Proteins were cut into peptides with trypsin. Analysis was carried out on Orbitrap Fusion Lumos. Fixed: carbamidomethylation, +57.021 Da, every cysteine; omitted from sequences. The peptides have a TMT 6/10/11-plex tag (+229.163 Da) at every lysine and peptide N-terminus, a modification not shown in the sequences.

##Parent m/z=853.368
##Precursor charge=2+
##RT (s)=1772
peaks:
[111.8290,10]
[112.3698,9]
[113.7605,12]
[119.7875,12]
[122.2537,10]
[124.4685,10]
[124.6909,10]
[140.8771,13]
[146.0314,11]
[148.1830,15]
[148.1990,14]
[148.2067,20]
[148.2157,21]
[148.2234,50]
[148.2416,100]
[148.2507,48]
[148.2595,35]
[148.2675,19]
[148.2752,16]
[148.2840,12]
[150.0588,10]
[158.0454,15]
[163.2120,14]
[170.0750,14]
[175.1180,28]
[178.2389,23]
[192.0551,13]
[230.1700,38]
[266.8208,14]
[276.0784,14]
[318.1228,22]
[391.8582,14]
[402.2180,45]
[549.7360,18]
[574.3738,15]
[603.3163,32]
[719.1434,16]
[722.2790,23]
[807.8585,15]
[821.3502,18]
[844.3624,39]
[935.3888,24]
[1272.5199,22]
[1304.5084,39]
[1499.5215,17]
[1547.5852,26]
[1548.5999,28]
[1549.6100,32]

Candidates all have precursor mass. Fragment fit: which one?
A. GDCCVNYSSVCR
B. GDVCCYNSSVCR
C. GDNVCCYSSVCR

The answer is A. The number of matched b and y ions is 7 for A, 5 for B and 5 for C.

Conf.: confident, 99%
Identified fragments: 175.1180 -> y_1; 1304.5084 -> y_10; 402.2180 -> b_2; 722.2790 -> b_4; 821.3502 -> b_5; 935.3888 -> b_6; 1272.5199 -> b_9; 318.1228 -> y_2-NH3; 844.3624 -> precursor-H2O^2; 230.1700 -> intact tag